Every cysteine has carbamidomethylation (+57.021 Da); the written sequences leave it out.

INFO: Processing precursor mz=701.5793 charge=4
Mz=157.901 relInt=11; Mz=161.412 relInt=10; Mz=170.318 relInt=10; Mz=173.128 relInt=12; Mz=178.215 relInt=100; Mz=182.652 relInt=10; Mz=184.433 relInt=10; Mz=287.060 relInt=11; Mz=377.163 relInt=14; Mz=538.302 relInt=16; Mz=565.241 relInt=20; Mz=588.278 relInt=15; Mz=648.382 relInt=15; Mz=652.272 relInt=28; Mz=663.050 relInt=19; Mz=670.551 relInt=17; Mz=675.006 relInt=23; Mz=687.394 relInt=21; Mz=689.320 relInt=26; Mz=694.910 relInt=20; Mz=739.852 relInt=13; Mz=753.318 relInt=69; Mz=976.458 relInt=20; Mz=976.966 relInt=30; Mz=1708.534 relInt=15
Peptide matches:
* SLSHLPLHSSK[+114.0429]EDAYDGVTSENM[+15.9949]R | 60%
Observed mass: 2802.288 Da
Marked peaks:
Mz=157.901 relInt=11 ion=n/a; Mz=161.412 relInt=10 ion=n/a; Mz=170.318 relInt=10 ion=n/a; Mz=173.128 relInt=12 ion=a2; Mz=178.215 relInt=100 ion=n/a; Mz=182.652 relInt=10 ion=n/a; Mz=184.433 relInt=10 ion=n/a; Mz=287.060 relInt=11 ion=n/a; Mz=377.163 relInt=14 ion=y6²⁺; Mz=538.302 relInt=16 ion=b5; Mz=565.241 relInt=20 ion=y4; Mz=588.278 relInt=15 ion=n/a; Mz=648.382 relInt=15 ion=n/a; Mz=652.272 relInt=28 ion=y5; Mz=663.050 relInt=19 ion=n/a; Mz=670.551 relInt=17 ion=n/a; Mz=675.006 relInt=23 ion=n/a; Mz=687.394 relInt=21 ion=n/a; Mz=689.320 relInt=26 ion=y6-CH4SO; Mz=694.910 relInt=20 ion=n/a; Mz=739.852 relInt=13 ion=n/a; Mz=753.318 relInt=69 ion=y6; Mz=976.458 relInt=20 ion=b17²⁺; Mz=976.966 relInt=30 ion=b17²⁺+i; Mz=1708.534 relInt=15 ion=n/a

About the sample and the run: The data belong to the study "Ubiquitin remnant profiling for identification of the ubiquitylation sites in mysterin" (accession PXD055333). The biological material was derived from Homo sapiens. Conditions of this sample: strain: HEK293T; material: cells; extract: K-ε-GG ubiquitin remnant peptide enrichment. Proteins were cut into peptides with trypsin. Run on Orbitrap Fusion Lumos, fragmented with HCD.